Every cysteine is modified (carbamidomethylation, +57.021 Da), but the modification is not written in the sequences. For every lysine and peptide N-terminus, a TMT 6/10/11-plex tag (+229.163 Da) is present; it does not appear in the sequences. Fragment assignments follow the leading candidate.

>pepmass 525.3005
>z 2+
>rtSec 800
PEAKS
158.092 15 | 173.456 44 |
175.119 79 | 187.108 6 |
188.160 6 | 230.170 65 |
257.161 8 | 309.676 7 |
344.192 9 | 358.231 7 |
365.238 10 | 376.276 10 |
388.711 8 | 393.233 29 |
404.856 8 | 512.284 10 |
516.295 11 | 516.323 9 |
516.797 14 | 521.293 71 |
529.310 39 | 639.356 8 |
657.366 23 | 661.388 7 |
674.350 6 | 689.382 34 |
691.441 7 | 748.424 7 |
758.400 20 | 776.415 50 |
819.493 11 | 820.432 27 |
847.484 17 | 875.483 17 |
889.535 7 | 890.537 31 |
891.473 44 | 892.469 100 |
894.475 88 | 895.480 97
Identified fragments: [(158.092, "y1-NH3+"), (175.119, "y1+"), (187.108, "int(SV)"), (230.170, "intact tag"), (257.161, "y2-NH3+"), (344.192, "y3-NH3+"), (365.238, "a1+"), (393.233, "b1+"), (512.284, "y5-NH3+"), (516.295, "prec-H2O++"), (516.797, "prec-H2O++ M+1"), (521.293, "b2+"), (529.310, "y5+"), (639.356, "y6-H2O+"), (657.366, "y6+"), (661.388, "a4+"), (689.382, "b4+"), (748.424, "a5+"), (758.400, "b5-H2O+"), (776.415, "b5+"), (847.484, "a6+"), (875.483, "b6+")]
Rank 1: YQPASVR (confidence 0.99)
Elemental formula: C44[13C]4H77N12[15N]O13 | Mass error: -0.4 ppm | Share of listed intensity explained: 52% | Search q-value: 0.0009 | From protein: Stabilizer of axonemal microtubules 1 (SAXO1, Q8IYX7) | Position in protein: 160-166 | Order not shown by the fragments: P3-A4

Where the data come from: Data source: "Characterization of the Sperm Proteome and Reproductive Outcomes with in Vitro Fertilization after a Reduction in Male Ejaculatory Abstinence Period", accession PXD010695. The sample was prepared from Homo sapiens. Sample details: material: sperm from semen; clinical group: normal. The sample was digested using trypsin. MS instrument: Orbitrap Fusion | fragmentation: HCD.